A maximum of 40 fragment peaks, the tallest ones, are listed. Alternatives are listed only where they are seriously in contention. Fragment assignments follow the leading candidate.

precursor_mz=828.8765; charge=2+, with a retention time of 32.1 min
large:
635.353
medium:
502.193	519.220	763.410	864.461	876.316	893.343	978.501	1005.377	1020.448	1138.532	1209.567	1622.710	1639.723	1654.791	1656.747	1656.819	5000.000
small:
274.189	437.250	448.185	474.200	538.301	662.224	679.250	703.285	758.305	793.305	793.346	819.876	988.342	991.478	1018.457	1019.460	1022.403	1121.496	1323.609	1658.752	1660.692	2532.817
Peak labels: 274.19 [y2]; 437.25 [y3]; 538.30 [y4]; 635.35 [y5]; 763.41 [y6]; 864.46 [y7]; 978.50 [y8]; 1138.53 [y9]; 1209.57 [y10]; 1323.61 [y11]; 793.35 [y13²⁺]; 448.19 [b4]; 519.22 [b5]; 679.25 [b6]; 793.31 [b7]; 1022.40 [b9]; 1121.50 [y9-NH3]; 502.19 [b5-NH3]; 662.22 [b6-NH3]; 1005.38 [b9-NH3]; 819.88 [p-H2O²⁺]; 1656.75 [p]
Best candidate: AFDNAC[Carbamidomethyl]NTQPTYVR (99%)
Modified residues: carbamidomethylation on C6; Calculated monoisotopic mass: 1655.7362 Da; Mass error: +1.4 ppm; Bonds covered: 11 of 13; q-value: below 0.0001; Observed mass: 1655.738 Da; Order taken from the database: F2-D3, V13-R14

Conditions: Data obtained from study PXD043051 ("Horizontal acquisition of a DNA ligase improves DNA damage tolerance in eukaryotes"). Origin (species): Adineta vaga. Experimental condition: material: whole animal soluble protein extract. Digested with trypsin. Instrument: timsTOF Pro.